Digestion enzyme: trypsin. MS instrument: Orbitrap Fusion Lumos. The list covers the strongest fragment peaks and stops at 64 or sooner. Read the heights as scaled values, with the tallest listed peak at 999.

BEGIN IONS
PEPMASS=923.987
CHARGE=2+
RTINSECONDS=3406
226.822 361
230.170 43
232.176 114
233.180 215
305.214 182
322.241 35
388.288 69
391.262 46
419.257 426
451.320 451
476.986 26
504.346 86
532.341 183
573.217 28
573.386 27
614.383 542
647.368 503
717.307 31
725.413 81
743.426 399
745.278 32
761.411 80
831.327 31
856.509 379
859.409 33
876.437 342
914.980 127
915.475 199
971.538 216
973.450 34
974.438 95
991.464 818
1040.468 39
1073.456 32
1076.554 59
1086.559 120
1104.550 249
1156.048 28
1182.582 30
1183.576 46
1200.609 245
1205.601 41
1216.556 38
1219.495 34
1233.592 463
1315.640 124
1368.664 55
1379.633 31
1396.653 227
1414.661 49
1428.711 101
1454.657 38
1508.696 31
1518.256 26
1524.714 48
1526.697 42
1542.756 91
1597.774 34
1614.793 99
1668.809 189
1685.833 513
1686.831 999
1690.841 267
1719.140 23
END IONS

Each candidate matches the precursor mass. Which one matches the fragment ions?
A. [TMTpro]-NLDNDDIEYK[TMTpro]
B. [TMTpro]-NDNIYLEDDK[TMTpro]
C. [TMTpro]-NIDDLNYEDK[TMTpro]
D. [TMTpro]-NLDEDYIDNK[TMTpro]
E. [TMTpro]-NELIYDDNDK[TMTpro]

A. For the b and y ions, the match counts are 18 for A, 6 for B, 8 for C, 8 for D and 4 for E.

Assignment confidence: 0.99
Assignments: 991.464 -> b6, 614.383 -> y2, 647.368 -> b3, 1233.592 -> b8, 451.320 -> y1, 419.257 -> b1, 743.426 -> y3, 856.509 -> y4, 876.437 -> b5, 1104.550 -> b7, 1200.609 -> y7, 1396.653 -> b9, 971.538 -> y5, 915.475 -> precursor-NH3^2+, 532.341 -> b2, 305.214 -> whole tag, 914.980 -> precursor-H2O^2+, 1315.640 -> y8, 1086.559 -> y6, 1428.711 -> y9, 974.438 -> b6-NH3, 504.346 -> a2, 725.413 -> y3-H2O, 761.411 -> b4, 1076.554 -> a7, 1368.664 -> a9, 1183.576 -> y7-NH3, 391.262 -> a1, 1205.601 -> a8, 1216.556 -> b8-NH3, 973.450 -> b6-H2O, 859.409 -> b5-NH3, 1379.633 -> b9-NH3